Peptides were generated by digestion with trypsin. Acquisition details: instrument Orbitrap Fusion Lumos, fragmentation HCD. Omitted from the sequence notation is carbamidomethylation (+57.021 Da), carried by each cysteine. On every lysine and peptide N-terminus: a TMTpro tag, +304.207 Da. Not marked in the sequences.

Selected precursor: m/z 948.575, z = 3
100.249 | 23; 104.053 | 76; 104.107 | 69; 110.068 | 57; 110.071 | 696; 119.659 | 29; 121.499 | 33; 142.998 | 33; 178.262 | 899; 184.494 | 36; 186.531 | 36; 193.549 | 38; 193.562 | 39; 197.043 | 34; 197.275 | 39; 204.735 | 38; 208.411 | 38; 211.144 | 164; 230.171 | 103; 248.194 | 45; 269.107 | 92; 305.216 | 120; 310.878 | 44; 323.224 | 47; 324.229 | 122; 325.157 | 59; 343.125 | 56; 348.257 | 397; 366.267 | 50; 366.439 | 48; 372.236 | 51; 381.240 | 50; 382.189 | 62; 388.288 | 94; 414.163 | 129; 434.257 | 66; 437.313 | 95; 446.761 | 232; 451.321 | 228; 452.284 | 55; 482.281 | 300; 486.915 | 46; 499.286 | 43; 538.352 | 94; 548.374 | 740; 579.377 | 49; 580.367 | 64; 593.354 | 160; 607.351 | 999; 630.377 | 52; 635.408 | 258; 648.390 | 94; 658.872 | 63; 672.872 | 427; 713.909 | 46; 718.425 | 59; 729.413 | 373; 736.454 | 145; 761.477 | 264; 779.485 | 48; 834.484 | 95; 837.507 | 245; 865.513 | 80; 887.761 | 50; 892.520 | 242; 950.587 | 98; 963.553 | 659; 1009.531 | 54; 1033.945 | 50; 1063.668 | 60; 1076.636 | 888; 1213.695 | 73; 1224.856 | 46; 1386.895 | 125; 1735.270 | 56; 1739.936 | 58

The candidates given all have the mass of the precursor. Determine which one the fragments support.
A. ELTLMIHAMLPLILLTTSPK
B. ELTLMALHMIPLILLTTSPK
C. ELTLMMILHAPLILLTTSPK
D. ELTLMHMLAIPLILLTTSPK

Option B. Matched b and y ions stand at 17 for A, 19 for B, 14 for C and 15 for D.

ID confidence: 99%
Ion assignments:
607.351: b8^2
1076.636: b7
548.374: y2
110.071: imm H
963.553: b6
672.872: b9^2
729.413: b10^2
761.477: b4
635.408: y3
837.507: y5
892.520: b5
451.321: y1
211.144: internal-IP
736.454: y4
1386.895: y10
324.229: internal-IPL
305.216: tag ion
950.587: y6
437.313: internal-IPLI
834.484: b12^2
648.390: b3
269.107: internal-HM
104.053: imm M
1213.695: b8
434.257: b1
580.367: y8-NH3^2
382.189: internal-LHM
1063.668: y7
630.377: b3-H2O